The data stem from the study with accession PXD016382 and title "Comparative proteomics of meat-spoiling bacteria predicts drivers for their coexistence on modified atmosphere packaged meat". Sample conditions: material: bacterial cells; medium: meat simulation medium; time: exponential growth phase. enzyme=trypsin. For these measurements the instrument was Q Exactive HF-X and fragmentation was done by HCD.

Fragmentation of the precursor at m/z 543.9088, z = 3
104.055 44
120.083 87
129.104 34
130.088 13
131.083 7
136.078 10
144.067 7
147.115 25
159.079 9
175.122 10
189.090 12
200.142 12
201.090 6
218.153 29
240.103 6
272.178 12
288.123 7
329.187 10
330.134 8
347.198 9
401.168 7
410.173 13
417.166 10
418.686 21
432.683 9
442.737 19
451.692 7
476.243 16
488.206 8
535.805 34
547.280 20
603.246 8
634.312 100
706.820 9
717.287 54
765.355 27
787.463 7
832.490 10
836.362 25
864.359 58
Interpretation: DTDRDNFMSAEEAK via the M+1 peak
Est. probability: 90%
Molecular formula: C65H101N19O28S
Intensity explained: 79%
Peak annotations: y1 (147.12), y2 (218.15), y3 (347.20), y4 (476.24), y5 (547.28), y6 (634.31), y7 (765.36), y12^2 (706.82), b5 (603.25), b6 (717.29), b7 (864.36), b7^2 (432.68), y1-H2O (129.10), y1-NH3 (130.09), y2-H2O (200.14), y3-H2O (329.19), a2 (189.09), a7 (836.36), internal-SA-CO (131.08), internal-SA (159.08), internal-AE (201.09), internal-SAE (288.12), internal-AEE (330.13), internal-SAEE (417.17), immonium M (104.06), immonium F (120.08)